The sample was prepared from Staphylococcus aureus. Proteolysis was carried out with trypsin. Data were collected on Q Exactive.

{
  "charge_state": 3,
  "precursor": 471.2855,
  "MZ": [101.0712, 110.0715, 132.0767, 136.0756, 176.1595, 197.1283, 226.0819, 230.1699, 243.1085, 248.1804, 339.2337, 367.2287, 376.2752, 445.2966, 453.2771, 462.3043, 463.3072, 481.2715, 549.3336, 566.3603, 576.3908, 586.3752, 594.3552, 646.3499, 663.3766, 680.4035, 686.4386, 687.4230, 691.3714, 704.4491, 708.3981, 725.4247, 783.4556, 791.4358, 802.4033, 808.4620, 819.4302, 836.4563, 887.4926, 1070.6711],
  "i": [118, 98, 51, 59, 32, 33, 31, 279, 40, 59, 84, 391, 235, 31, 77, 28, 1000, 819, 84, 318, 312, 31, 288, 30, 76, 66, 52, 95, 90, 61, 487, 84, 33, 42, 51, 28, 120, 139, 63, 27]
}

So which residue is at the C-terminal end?
K, lysine.

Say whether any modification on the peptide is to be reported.
Yes. Modification list: a TMT 6/10/11-plex tag on the N-terminus and a TMT 6/10/11-plex tag on K8.

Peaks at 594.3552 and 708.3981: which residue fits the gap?
The difference is 114.0429, which corresponds to asparagine (N), residue mass 114.0429.

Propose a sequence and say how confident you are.
[TMT6plex]-HNLNQLSK[TMT6plex] 99%

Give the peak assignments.
imm(Q): 101.0712
imm(H): 110.0715
cleaved tag: 230.1699
int NQ: 243.1085
a1: 339.2337
b1: 367.2287
y1: 376.2752
y2-H2O: 445.2966
a2: 453.2771
y2: 463.3072
b2: 481.2715
a3: 566.3603
y3: 576.3908
b3: 594.3552
a4: 680.4035
y4-H2O: 686.4386
y4-NH3: 687.4230
b4-NH3: 691.3714
y4: 704.4491
b4: 708.3981
a5: 808.4620
b5-NH3: 819.4302
b5: 836.4563

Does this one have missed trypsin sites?
It has none.

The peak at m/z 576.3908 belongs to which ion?
m/z 576.3908 is y3: the last 3 residues (LSK), charge 1+.